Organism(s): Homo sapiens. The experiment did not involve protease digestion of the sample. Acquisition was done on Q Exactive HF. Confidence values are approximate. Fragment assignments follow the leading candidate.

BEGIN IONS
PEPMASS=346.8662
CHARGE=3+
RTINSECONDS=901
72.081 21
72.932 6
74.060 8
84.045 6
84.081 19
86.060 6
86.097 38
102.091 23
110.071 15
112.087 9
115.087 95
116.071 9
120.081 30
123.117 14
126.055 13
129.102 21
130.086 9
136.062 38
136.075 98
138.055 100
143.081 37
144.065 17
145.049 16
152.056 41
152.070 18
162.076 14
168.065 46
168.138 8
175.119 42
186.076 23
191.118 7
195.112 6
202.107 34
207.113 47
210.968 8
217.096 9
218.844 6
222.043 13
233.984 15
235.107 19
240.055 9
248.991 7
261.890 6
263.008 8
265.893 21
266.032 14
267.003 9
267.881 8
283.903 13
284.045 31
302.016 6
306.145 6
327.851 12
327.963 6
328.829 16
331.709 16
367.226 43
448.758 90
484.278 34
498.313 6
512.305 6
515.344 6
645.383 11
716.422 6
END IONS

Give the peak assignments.
immonium Y	136.08
a2	115.09
y7²⁺	448.76
int(AY-CO)	207.11
y6²⁺	367.23
y1	175.12
immonium L/I	86.10
b2	143.08
y8²⁺	484.28
immonium F	120.08
int(AY)	235.11
y5²⁺	331.71
y5-NH3	645.38
immonium R-NH3	112.09
y4-NH3	498.31
y6-NH3	716.42
b3	306.15
y4	515.34

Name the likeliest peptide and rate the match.
AAYAFAIRR
Reliability: 0.99

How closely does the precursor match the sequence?
theoretical_mz=346.8663; error=-0.3 ppm.

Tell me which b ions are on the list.
b2 and b3.

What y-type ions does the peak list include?
y1, y4, y5, y6, y7 and y8.

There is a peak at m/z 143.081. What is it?
The peak at m/z 143.081 is assigned to b2, which represents the first 2 residues (AA), charge 1+.